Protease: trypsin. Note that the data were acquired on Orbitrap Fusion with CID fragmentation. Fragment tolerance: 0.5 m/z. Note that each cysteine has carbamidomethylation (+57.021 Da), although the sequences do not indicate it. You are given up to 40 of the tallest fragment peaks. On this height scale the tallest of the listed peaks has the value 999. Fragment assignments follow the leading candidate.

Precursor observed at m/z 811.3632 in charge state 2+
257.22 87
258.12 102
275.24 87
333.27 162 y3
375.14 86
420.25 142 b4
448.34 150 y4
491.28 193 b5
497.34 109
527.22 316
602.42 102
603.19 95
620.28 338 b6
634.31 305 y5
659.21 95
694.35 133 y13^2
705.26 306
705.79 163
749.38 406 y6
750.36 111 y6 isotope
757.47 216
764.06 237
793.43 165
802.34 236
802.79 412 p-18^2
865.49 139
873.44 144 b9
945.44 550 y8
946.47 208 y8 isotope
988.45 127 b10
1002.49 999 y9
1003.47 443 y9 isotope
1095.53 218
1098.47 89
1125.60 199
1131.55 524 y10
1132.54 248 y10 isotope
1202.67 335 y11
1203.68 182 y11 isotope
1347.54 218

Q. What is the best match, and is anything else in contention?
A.
1. YAGQAEGPVDWDTGR (confidence 99%)

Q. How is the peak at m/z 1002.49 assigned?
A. The ion observed at m/z 1002.49 is y9. It represents the last 9 residues (GPVDWDTGR), charge 1+.

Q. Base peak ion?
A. The ion observed at m/z 1002.49 is y9. It represents the last 9 residues (GPVDWDTGR), charge 1+.

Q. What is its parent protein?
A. Uncharacterized protein (AB1Y20_006499, A0AB34IXM1), residues 744 to 758.